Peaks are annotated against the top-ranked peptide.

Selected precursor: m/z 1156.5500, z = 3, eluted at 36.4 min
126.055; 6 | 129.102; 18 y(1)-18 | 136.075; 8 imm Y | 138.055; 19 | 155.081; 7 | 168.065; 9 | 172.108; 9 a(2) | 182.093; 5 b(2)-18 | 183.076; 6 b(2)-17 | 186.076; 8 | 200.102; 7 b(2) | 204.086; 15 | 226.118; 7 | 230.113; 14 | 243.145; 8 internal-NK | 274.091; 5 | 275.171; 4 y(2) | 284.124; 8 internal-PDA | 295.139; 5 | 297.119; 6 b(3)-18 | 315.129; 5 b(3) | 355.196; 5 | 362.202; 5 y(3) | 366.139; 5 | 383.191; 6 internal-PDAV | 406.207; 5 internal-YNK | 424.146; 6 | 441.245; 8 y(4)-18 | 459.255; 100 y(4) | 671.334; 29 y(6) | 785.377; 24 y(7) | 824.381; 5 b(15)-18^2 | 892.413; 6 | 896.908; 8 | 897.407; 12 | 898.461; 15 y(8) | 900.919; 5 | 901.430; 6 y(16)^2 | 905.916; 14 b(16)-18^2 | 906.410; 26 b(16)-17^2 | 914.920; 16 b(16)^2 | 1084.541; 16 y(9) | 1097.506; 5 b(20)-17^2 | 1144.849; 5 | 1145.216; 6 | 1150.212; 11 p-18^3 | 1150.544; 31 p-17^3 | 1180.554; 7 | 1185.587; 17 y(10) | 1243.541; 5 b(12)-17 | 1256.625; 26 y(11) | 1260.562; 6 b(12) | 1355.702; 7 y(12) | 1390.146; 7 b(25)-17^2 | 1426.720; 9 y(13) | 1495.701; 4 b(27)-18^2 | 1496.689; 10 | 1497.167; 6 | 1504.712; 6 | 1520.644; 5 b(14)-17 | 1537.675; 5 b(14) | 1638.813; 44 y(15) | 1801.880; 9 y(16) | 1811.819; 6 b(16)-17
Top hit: QADSGSSEEKQLYNKYPDAVATWLNPDPSQK as its M+1 isotope
Estimated confidence: 0.90
Molecular formula: C151H228N40O54; Calculated monoisotopic mass: 3465.6325 Da; Matched intensity: 75%; Protein match: Osteopontin (SPP1, P10451); Measured neutral mass: 3466.628 Da (M+1 peak); Order not shown by the fragments: Q1-A2, S4-L12, Y13-N14, P17-D18, P26-D27, Q30-K31

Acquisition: Organism(s): Homo sapiens. Peptide fragmentation: HCD.